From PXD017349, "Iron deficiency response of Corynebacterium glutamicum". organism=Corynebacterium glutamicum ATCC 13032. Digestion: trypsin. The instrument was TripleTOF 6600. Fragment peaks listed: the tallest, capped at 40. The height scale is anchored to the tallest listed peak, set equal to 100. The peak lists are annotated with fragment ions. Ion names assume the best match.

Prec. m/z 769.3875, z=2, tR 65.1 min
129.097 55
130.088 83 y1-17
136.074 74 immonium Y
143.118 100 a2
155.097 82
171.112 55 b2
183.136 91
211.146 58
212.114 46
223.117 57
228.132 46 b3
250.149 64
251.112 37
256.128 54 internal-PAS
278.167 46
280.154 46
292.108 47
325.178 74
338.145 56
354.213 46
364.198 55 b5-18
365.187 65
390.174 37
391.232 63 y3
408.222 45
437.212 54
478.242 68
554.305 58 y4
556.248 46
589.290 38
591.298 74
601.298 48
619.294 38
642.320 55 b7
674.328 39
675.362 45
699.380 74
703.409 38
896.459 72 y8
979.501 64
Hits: {"GIGGPIM[Oxidation]PASSYLMK": "90%"}
Modifications: oxidation on M7
Molecular formula: C68H112N16O20S2
Calculated monoisotopic mass: 1536.7680 Da
Mass error: -4.9 ppm
Bonds covered: 5 of 14
Organism: Corynebacterium glutamicum
Residues the ladder does not order: G1-I2, G4-M7, P8-S11, L13-K15